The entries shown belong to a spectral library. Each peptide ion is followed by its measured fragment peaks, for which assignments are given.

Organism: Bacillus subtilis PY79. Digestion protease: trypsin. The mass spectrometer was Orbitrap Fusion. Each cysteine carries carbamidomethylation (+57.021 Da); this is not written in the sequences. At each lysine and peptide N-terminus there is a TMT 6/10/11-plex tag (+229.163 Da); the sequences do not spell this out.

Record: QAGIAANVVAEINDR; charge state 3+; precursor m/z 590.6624
102.0552/5 (imm. E)
110.0715/12
115.0502/6
115.0868/10 (AA-CO internal)
120.0810/9
136.0760/32
143.0818/6 (AA internal)
171.1132/5 (GI internal)
175.1193/29 (y1+)
176.1600/5
201.0875/5 (AE internal)
201.1339/5
214.1191/5 (NV internal)
226.1191/8
230.1707/48 (intact tag)
240.1349/5
244.0934/12
248.1813/7
259.2682/100
290.1468/5 (y2+)
300.1562/5 (VAE internal)
300.1902/5
343.1621/17 (IND internal)
358.2299/7 (b1+)
371.1676/8
371.2404/5
376.2766/71
386.2613/5
387.1635/9 (y3-NH3+)
404.1896/6 (y3+)
423.1991/5
429.2672/8 (b2+)
463.3092/17
473.3300/5
475.3450/17
486.2888/38 (b3+)
489.3613/8
513.2422/5
517.2741/21 (y4+)
558.3832/6
569.2966/4
571.3776/18 (a4+)
576.3934/17
582.2866/8
586.3776/7
599.3732/74 (b4+)
604.3882/8
629.3267/5
646.3175/20 (y5+)
670.4103/91 (b5+)
675.4620/9
699.4161/12
717.3546/74 (y6+)
741.4476/44 (b6+)
742.4398/10
767.4522/8
816.4227/64 (y7+)
827.4952/7 (a7+)
838.5232/8
855.4900/80 (b7+)
915.4900/10 (y8+)
954.5590/18 (b8+)
1005.4367/7
1029.5343/6 (y9+)
Reliability: firm, 99%

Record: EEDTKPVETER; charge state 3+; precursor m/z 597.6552
102.0551/2 (imm. E)
110.0714/3
158.0925/3 (y1-NH3+)
169.1338/3
175.1191/19 (y1+)
176.1597/3
188.1599/2
197.1287/2
230.1705/22 (intact tag)
248.1815/2
259.2661/100
269.1248/2
304.1617/2 (y2+)
315.2647/2
326.1714/3 (PVE internal)
331.2182/3 (a1+)
359.2136/5 (b1+)
376.2767/5
405.2104/7 (y3+)
459.3144/3
473.3300/2
488.2569/4 (b2+)
509.2868/2
534.2543/2 (y4+)
544.3209/5 (y7++)
557.3102/5
565.8234/4
572.8328/2
579.8251/2 (b6++)
582.9825/3
603.2846/20 (b3+)
652.3605/2 (y9++)
704.3336/2 (b4+)
713.3492/2 (y6-NH3+)
721.3578/4
730.3765/15 (y6+)
735.4001/2 (b9-H2O++)
817.4202/16
875.4698/2
903.4623/5
929.5046/2
1030.5513/10
1033.5946/10 (a5+)
1061.5908/26 (b5+)
1145.5850/2
1188.6827/22 (y8+)
1229.7190/10 (a7+)
1257.7129/7 (b7+)
1275.6221/2
1358.7604/6 (a8+)
1386.7550/13 (b8+)
1404.6667/2
1432.7522/6 (y10+)
1457.6803/6
1459.6962/3
1474.7065/16
1476.7032/3
1487.7965/3 (b9+)
1561.8005/5
1571.8027/3
1588.8188/4
1615.8115/21
1632.8295/46
1790.9585/72 (p+)
Reliability: firm, 99%

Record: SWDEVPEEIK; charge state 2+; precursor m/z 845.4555
102.0552/3 (imm. E)
110.0712/2
136.0760/15
176.1601/5
178.2299/6
187.1447/5
188.1601/5
199.1083/2
200.0925/2
215.1397/2
227.1033/7
230.0812/2
230.1708/33 (intact tag)
243.1345/2
247.1084/3
259.0932/2
259.2675/100
276.0989/2
289.2083/3 (a1+)
317.2031/10 (b1+)
356.1465/13 (PEE internal)
358.1413/2
358.2299/3
376.2769/19 (y1+)
459.2776/2
463.3097/3
469.2312/2 (PEEI internal)
475.2881/3 (a2+)
485.1899/5
487.2729/22
489.3614/9 (y2+)
503.2837/4 (b2+)
526.1808/2
543.2072/4
549.1994/3
558.3467/5
586.3419/39
592.3532/2
618.3106/33 (b3+)
618.4044/5 (y3+)
686.3699/3
719.3589/11 (a4+)
721.3952/3
747.3540/38 (b4+)
747.4421/2 (y4+)
785.3904/4
802.4182/2
811.3704/2
812.4384/12
818.4272/9
828.3979/4
834.4814/2
913.4855/3
935.5282/3
941.4808/16
943.5691/3 (y6+)
1042.5276/4
1048.6119/2
1070.5231/22
1072.6147/2 (y7+)
1201.5591/4 (b8+)
1233.5869/3
1316.6233/5
1531.7877/5
Reliability: firm, 99%